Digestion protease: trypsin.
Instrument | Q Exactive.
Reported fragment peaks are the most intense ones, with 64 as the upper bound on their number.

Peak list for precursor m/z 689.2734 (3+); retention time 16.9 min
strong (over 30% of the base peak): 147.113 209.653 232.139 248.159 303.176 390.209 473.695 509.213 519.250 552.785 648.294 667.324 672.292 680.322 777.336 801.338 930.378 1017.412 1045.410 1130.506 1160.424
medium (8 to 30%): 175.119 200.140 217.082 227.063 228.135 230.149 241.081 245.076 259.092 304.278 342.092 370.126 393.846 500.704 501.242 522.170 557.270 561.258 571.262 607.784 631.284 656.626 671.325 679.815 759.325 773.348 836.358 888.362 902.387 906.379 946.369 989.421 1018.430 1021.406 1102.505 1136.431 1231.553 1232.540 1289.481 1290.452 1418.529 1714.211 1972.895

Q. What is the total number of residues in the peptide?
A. 18 residues long.

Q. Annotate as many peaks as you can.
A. 175.119 (y1 +R); 232.139 (y2 +G); 303.176 (y3 +A); 390.209 (y4 +S); 519.250 (y5 +E); 648.294 (y6 +E); 777.336 (y7 +E); 906.379 (y8 +E); 1021.406 (y9 +D); 1136.431 (y10 +D); 557.270 (b5); 672.292 (b6 +D); 801.338 (b7 +E); 930.378 (b8 +E); 1045.410 (b9 +D); 1160.424 (b10 +D); 1289.481 (b11 +E); 1418.529 (b12 +E); 501.242 (y5-H2O); 759.325 (y7-H2O); 888.362 (y8-H2O); 902.387 (a8); 1017.412 (a9); 217.082 (internal-ES); 241.081 (internal-EE-H2O); 245.076 (internal-DE); 259.092 (internal-EE)

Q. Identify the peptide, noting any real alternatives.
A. VREGDDEEDDEEEESAGR
ID confidence: near certain

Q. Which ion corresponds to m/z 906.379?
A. Assignment for m/z 906.379: y8, i.e. the last 8 residues (EEEESAGR), charge 1+.

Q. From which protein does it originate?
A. Uncharacterized protein (TGGT1_265470, S7VWC3), residues 285 to 302.

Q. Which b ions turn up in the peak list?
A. b5, b6, b7, b8, b9, b10, b11 and b12.

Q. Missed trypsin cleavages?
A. 1 found, after R2.